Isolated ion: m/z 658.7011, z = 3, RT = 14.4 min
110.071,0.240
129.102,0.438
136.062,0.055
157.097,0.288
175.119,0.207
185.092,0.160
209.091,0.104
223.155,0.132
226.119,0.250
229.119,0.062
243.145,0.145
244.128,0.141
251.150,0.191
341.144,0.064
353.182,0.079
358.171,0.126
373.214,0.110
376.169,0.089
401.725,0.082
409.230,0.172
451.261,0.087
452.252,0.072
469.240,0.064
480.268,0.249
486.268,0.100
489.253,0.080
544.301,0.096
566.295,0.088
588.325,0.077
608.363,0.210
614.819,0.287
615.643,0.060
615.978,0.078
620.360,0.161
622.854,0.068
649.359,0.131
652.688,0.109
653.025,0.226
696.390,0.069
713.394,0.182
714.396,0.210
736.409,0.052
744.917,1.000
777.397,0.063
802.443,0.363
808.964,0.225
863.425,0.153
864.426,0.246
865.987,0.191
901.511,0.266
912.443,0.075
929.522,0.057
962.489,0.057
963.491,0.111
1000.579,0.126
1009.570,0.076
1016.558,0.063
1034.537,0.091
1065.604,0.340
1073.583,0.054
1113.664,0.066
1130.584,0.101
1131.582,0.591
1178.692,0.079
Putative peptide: DKNKPFMLVVGHKAPHR - 99%
Mods: none
Theoretical neutral mass: 1973.0782 Da
Error: +1.7 ppm
Backbone bonds with an ion: 15 of 16
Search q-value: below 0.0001
Protein match: Sulfatase (Amuc_1033, B2UQX4)
Residues: 206-222
Precursor neutral mass: 1973.081 Da
Assignments: 744.917: y13²⁺ | 129.102: internal VG-CO | 802.443: y7 | 157.097: internal VG | 901.511: y8 | 226.119: b2-H2O | 480.268: y4 | 110.071: H immonium | 653.025: precursor-NH3³⁺ | 808.964: y14²⁺ | 608.363: y5 | 175.119: y1 | 865.987: y15²⁺ | 409.230: y3 | 620.360: y16³⁺ | 243.145: internal KN | 244.128: b2 | 1000.579: y9 | 358.171: b3 | 373.214: y6²⁺ | 486.268: b4 | 376.169: internal PFM | 566.295: b5-NH3 | 451.261: y8²⁺ | 401.725: y7²⁺ | 489.253: internal PFML | 588.325: internal PFMLV | 696.390: y12²⁺ | 622.854: y11²⁺ | 1113.664: y10 | 341.144: b3-NH3 | 469.240: b4-NH3 | 1073.583: b9 | 736.409: y13-NH3²⁺

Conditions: This one is from Akkermansia muciniphila ATCC BAA-835. Experimental condition: strain: MucT (ATCC BAA-835); material: cells; medium: basal medium; treatment: vehicle control; time: 21 h. Digestion protease: trypsin. Fragmentation by HCD; spectra measured on Orbitrap Exploris 480.